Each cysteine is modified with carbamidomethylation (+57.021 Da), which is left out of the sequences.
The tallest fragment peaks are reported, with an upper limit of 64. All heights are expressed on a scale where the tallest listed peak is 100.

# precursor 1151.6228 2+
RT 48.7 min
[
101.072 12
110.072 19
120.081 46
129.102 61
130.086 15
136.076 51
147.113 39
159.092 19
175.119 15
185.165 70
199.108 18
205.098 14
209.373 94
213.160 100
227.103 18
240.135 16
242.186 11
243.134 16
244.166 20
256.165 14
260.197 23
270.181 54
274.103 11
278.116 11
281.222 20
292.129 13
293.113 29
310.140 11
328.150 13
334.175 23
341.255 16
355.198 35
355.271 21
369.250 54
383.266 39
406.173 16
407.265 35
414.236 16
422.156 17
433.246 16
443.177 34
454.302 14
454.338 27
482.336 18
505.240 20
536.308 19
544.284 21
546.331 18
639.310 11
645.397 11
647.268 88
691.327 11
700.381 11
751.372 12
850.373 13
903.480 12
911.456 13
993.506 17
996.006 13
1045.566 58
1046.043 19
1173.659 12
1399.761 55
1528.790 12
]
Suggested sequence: VLVGLYEEPEKPNNALEFLK
Reliability: 99%
PTMs: none
Monoisotopic mass: 2301.2256 Da
Precursor error: +2.3 ppm
Cleavages seen: 13 of 19
Identified fragments: [(213.160, "b2"), (185.165, "a2"), (129.102, "y1-H2O"), (1045.566, "y9"), (1399.761, "y12"), (369.250, "b4"), (270.181, "internal LVG"), (136.076, "imm. Y"), (120.081, "imm. F"), (147.113, "y1"), (383.266, "internal LVGL"), (355.198, "internal PEK"), (407.265, "y3"), (454.338, "a5"), (260.197, "y2"), (334.175, "internal GLY"), (536.308, "y4"), (482.336, "b5"), (422.156, "internal YEE"), (433.246, "internal VGLY"), (341.255, "a4"), (130.086, "y1-NH3"), (996.006, "y17(2+)"), (1528.790, "y13"), (1173.659, "y10"), (903.480, "b8"), (700.381, "y12(2+)"), (639.310, "internal PNNALE"), (242.186, "y2-H2O"), (645.397, "b6")]

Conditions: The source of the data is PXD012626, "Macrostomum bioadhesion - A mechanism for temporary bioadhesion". The sample was obtained from Macrostomum lignano. Experimental condition: strain: DV1. Digest: trypsin. For these measurements the instrument was Q Exactive and fragmentation was done by HCD.